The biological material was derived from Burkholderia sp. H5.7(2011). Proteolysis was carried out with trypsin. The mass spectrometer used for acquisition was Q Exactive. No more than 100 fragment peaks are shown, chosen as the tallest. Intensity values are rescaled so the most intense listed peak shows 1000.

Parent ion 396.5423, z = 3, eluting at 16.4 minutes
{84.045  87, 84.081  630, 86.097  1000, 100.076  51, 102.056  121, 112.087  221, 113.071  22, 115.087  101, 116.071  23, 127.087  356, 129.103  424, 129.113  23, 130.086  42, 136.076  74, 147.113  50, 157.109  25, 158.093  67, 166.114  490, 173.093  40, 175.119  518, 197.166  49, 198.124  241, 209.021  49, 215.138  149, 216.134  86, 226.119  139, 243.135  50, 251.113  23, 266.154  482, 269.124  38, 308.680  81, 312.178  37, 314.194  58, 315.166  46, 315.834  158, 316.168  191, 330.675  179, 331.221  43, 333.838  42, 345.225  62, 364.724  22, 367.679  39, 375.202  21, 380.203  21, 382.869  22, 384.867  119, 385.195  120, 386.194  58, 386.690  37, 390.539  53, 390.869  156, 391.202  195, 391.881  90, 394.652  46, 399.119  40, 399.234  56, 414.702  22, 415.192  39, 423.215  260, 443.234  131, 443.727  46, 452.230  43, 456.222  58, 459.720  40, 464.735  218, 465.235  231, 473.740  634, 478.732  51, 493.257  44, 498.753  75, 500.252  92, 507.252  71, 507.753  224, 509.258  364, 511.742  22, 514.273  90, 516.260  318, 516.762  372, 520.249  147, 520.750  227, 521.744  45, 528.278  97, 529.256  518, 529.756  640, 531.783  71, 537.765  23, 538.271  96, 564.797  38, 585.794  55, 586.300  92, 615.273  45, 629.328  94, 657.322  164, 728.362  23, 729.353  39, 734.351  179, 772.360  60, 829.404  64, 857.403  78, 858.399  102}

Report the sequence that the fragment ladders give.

The precursor is at m/z 396.5423, its charge is 3+, and its neutral mass is 1186.605 Da.

From a start of one proton (1.007), the b ions read from the N-terminal end:
b2 243.135: +242.128 = possibly E + L/I, or K + N
b3 399.234: +156.099 = R
b4 528.278: +129.044 = E
b5 657.322: +129.044 = E
b6 728.362: +71.040 = A
b7 857.403: +129.041 = E
From the last b ion to the whole peptide (MH+, less water): 312.20 = a gap consistent with R + R

What the steps support is [gap 242.128]REEAE[gap 312.20]; they leave the rest open.

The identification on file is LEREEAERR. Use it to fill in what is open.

Gap 242.128 -> LE (242.127)
Gap 312.20 -> RR (312.202)
Calculated mass 1186.605 Da; observed 1186.605 Da.

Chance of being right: 99%
Assignments:
m/z 86.097: immonium L/I
m/z 529.756: y8-NH3++ 13C
m/z 529.256: y8-NH3++
m/z 175.119: y1
m/z 166.114: y2++
m/z 266.154: y4++
m/z 465.235: y7-NH3++ 13C
m/z 112.087: immonium R-NH3
m/z 464.735: y7-NH3++
m/z 391.202: parent-NH3+++ 13C
m/z 330.675: y5++
m/z 657.322: b5
m/z 315.834: y7+++
m/z 390.869: parent-NH3+++
m/z 215.138: a2
m/z 443.234: y3-NH3
m/z 102.056: immonium E
m/z 528.278: b4
m/z 629.328: a5
m/z 514.273: y4-NH3
m/z 84.045: immonium E-H2O
m/z 857.403: b7
m/z 507.252: b8++
m/z 158.093: y1-NH3
m/z 829.404: a7
m/z 772.360: y6-NH3
m/z 386.194: y6-H2O++
m/z 314.194: y2-NH3
m/z 399.234: b3
m/z 390.539: parent-H2O+++
m/z 243.135: b2
m/z 331.221: y2
m/z 415.192: int ERE
m/z 386.690: y6-NH3++
m/z 157.109: y1-H2O
m/z 129.113: immonium R
m/z 728.362: b6
m/z 537.765: y8++